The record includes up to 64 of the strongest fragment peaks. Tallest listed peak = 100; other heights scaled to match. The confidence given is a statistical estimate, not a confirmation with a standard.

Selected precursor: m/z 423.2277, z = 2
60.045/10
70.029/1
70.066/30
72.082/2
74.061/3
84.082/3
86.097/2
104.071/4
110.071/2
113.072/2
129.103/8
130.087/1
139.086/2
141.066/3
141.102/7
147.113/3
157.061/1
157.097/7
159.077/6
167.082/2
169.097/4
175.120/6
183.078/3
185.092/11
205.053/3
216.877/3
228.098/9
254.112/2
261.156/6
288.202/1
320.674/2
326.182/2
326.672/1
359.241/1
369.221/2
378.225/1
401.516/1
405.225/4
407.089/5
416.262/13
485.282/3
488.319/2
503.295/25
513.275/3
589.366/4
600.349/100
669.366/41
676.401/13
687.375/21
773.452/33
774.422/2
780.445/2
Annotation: y6 = 600.349 | y7-H2O = 669.366 | P immonium = 70.066 | y5 = 503.295 | y7 = 687.375 | y4 = 416.262 | int. SP = 185.092 | S immonium = 60.045 | b3-H2O = 228.098 | int. SP-CO = 157.097 | y1 = 175.120 | b2 = 159.077 | b2-H2O = 141.066 | y5-H2O = 485.282 | int. SP-H2O = 167.082 | L/I immonium = 86.097 | y8 = 774.422 | y2 = 288.202 | y3 = 359.241
Candidate peptides:
#1 ASSPSGALR | 0.99
PTMs: none; Share of listed intensity explained: 68%; Backbone bonds with an ion: 8 of 8; Precursor neutral mass: 844.441 Da; Residues whose order the peaks leave open: none

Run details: Biological source: Homo sapiens. Take into account that no protease digestion was applied to these peptides. MS used: orbitrap.